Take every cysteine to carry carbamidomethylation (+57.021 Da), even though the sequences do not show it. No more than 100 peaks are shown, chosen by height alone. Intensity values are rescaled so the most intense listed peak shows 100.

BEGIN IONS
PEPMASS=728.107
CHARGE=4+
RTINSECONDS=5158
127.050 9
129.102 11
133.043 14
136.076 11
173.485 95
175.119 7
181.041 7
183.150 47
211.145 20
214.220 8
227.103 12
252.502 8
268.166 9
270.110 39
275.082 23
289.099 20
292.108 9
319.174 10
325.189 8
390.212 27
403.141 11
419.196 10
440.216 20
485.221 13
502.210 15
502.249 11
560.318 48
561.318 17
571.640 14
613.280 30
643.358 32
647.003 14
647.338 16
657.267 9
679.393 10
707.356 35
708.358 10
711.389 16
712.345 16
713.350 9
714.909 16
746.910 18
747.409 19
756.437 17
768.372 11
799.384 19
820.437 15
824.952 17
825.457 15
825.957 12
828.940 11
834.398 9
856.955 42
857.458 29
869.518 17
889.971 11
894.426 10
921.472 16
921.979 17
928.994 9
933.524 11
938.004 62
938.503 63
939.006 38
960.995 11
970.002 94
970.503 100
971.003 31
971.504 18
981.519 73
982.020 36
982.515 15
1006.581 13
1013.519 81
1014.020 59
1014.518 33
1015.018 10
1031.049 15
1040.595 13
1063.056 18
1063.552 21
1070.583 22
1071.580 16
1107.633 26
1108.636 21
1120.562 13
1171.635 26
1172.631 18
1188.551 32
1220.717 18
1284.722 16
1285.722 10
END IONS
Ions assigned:
y1	175.119
y3	319.174
y4	390.212
y6	560.318
y7	707.356
y8	820.437
y9	933.524
y10	1070.583
y11	1171.635
y12	1284.722
y13++	711.389
y14++	746.910
y16++	856.955
y16+++	571.640
y17++	921.472
y18++	970.002
y18+++	647.003
y19++	1013.519
y20++	1063.056
b3	270.110
b5	440.216
b7	657.267
y7-CH4SO	643.358
y8-CH4SO	756.437
y10-CH4SO	1006.581
y11-CH4SO	1107.633
y12-CH4SO	1220.717
y13-CH4SO++	679.393
y14-CH4SO++	714.909
y16-CH4SO++	824.952
y18-CH4SO++	938.004
y18-H2O++	960.995
y19-CH4SO++	981.519
y20-CH4SO++	1031.049
internal PL-CO	183.150
internal PL	211.145
internal PE	227.103
internal PLG	268.166
internal GGC	275.082
internal CQ	289.099
internal PLGG	325.189
internal GGCQ	403.141
internal PLGGC	485.221
internal PLGGCQ	613.280
immonium C(cam)	133.043
immonium Y	136.076
y6 M+1	561.318
y18+++ M+1	647.338
y7 M+1	708.358
y14++ M+1	747.409
y16-CH4SO++ M+1	825.457
y16-CH4SO++ M+2	825.957
y16++ M+1	857.458
y17++ M+1	921.979
y18-CH4SO++ M+1	938.503
y18-CH4SO++ M+2	939.006
y18++ M+1	970.503
y18++ M+2	971.003
y18++ M+3	971.504
y19-CH4SO++ M+1	982.020
y19-CH4SO++ M+2	982.515
y19++ M+1	1014.020
y19++ M+2	1014.518
y19++ M+3	1015.018
y20++ M+1	1063.552
y10 M+1	1071.580
y11-CH4SO M+1	1108.636
y11 M+1	1172.631
y12 M+1	1285.722
Call: GDPLGGCQVSPEGYAHLTHLLM(+15.99)GLASGR
Chance of being right: 99%
Other candidates: n/a
PTMs: oxidation on M22
Molecular formula: C124H197N37O40S2
Theoretical neutral mass: 2908.3960 Da
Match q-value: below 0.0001
From protein: Protein deacetylase HDAC6 (HDAC6, Q9UBN7)
Organism: Homo sapiens

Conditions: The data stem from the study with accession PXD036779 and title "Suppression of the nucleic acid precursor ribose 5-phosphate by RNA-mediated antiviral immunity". The biological material was derived from Homo sapiens. Sample details: strain: HEK293 (PKR suppressed); material: cells; time: 48 h after transfection; extract: GFP-Trap pull-down, tryptic digest. Cleavage enzyme: trypsin. These spectra were measured on Orbitrap Fusion.